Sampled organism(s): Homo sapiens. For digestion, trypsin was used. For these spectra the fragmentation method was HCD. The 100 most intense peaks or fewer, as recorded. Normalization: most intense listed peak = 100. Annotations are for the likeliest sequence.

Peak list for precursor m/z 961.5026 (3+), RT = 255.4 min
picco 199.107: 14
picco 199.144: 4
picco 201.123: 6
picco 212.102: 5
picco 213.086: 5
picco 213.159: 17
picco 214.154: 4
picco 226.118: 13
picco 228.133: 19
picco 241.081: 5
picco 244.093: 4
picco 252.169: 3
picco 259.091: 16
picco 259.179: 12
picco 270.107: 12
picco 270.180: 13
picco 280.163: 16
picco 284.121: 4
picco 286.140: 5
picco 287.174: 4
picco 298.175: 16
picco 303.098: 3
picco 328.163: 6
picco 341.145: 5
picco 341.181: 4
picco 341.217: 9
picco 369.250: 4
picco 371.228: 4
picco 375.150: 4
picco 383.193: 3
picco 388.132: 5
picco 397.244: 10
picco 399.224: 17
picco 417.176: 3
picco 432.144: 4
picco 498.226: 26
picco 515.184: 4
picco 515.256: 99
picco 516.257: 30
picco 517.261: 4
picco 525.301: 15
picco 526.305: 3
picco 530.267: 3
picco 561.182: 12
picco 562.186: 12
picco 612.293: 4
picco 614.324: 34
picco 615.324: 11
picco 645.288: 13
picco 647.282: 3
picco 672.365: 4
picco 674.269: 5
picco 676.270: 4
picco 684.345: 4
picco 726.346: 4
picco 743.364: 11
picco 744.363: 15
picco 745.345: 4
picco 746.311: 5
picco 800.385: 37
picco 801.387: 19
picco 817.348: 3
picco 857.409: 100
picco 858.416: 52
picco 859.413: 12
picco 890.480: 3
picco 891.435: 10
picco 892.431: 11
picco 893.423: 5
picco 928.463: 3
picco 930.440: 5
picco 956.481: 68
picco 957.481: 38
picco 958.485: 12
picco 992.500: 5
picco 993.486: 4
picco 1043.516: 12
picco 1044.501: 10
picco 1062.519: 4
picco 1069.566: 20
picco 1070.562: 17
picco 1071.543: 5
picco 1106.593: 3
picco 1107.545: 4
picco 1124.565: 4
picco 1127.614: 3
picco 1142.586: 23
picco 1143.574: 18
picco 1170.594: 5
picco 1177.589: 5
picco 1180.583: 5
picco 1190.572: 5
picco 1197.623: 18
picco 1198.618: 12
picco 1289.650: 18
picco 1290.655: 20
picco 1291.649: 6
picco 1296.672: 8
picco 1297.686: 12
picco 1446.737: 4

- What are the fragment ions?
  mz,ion
857.409,y8
515.256,y4
956.481,y9
858.416,y8 13C
957.481,y9 13C
800.385,y7
614.324,y5
516.257,y4 13C
498.226,y4-NH3
1142.586,b11
1069.566,y10
1290.655,b12 13C
801.387,y7 13C
228.133,int VQ
1289.650,b12
1197.623,y11
1143.574,y21^2
213.159,b2
399.224,b4
1070.562,y10 13C
280.163,int PTV-H2O
298.175,int PTV
525.301,int PTVVQ
199.107,int PT
645.288,int PTSLMD
226.118,int PQ
270.180,b3
1198.618,y11 13C
1297.686,y12 13C
1043.516,b10
859.413,y8 13C2
958.485,y9 13C2
615.324,y5 13C
743.364,y6
397.244,int PTVV
341.217,int VQL
1296.672,y12
201.123,int SL
1291.649,b12 13C2
286.140,int PTS
341.145,int PQD
1180.583,y11-NH3
726.346,y6-NH3
1124.565,b11-H2O
244.093,int QD
517.261,y4 13C2
199.144,int VV
371.228,a4
284.121,int GEP
684.345,b7
526.305,int PTVVQ 13C
928.463,b9
383.193,int GEVP
252.169,b3-H2O
530.267,int PTSLM

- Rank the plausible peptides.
  - VIGEPTSLMDVFPTVVQLVGGEVPQDR (prob. 0.99)

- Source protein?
  Arylsulfatase D (ARSD, P51689), residues 407 to 433.

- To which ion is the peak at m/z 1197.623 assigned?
  The m/z 1197.623 peak is y11, meaning the last 11 residues (QLVGGEVPQDR), charge 1+.